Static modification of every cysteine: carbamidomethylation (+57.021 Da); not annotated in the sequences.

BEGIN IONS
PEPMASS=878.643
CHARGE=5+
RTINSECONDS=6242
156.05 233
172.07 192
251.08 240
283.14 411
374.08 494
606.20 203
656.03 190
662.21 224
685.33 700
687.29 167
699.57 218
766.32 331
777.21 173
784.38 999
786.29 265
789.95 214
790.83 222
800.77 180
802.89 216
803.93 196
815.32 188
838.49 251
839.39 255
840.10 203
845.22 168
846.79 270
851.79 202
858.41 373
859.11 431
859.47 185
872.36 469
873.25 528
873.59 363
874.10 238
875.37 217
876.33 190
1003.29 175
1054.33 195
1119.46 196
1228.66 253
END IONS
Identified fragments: 156.05 = y1, 374.08 = y3, 662.21 = y5, 872.36 = y7, 1228.66 = y10, 1119.46 = y18(2+), 251.08 = b2, 685.33 = b6, 784.38 = b7, 656.03 = b12(2+), 766.32 = b7-H2O, 875.37 = p-H2O(5+)
Potential peptides: {"LHTDAFVPGQPFELQFLVLENEYQVFVNNKPICQFAH": "fairly confident, 90%"}
Modifications: only the fixed ones; Calculated mass: 4388.1728 Da; Matched intensity: 40%; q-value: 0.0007; Specificity: one end was not made by the enzyme

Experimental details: Proteins were cut into peptides with trypsin. Fragmentation: HCD. Fragment m/z values are accurate only to about 0.5.